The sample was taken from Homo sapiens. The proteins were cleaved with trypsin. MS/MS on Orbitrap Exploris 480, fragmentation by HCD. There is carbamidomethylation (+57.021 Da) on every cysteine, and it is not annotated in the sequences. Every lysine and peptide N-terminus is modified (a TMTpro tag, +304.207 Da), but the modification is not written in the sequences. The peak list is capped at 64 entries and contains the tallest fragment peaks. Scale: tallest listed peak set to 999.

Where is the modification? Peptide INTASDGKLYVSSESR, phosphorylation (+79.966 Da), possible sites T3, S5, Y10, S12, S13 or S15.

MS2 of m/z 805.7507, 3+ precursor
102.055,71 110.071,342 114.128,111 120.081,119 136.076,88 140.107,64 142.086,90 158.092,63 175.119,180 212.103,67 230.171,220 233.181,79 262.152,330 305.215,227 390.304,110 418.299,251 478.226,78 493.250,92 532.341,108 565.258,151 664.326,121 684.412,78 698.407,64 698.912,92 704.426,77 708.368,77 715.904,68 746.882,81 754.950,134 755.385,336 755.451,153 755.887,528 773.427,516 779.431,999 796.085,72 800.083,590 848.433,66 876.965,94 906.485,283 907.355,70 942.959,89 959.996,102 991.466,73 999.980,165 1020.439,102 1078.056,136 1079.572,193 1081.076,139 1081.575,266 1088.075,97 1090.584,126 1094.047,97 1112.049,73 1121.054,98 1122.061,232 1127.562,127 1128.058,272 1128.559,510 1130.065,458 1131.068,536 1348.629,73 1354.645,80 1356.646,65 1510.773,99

Ion evidence (y5 at 565.258 and y6 at 664.326) fits Y10, not S12. Looking at y4 at 478.226, y5 at 565.258 and y6 at 664.326, the match is with Y10, not with S13. What is seen for b9^2+ at 754.950, y10^2+ at 755.385 and b6 at 906.485 fits Y10 and does not fit S5. The peptide is INTASDGKLY[Phospho]VSSESR; the site is Y10.

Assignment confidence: confident
Assignments:
102.06 imm. E
136.08 imm. Y
158.09 y1-NH3
175.12 y1
262.15 y2
305.22 tag ion
390.30 a1
418.30 b1
478.23 y4
532.34 b2
565.26 y5
664.33 y6
698.41 b8^2+
698.91 b8^2+ M+1
704.43 b4
754.95 b9^2+
755.39 y10^2+
755.45 b9^2+ M+1
755.89 y10^2+ M+1
800.08 p-NH3^3+
906.49 b6
907.36 y7
1020.44 y8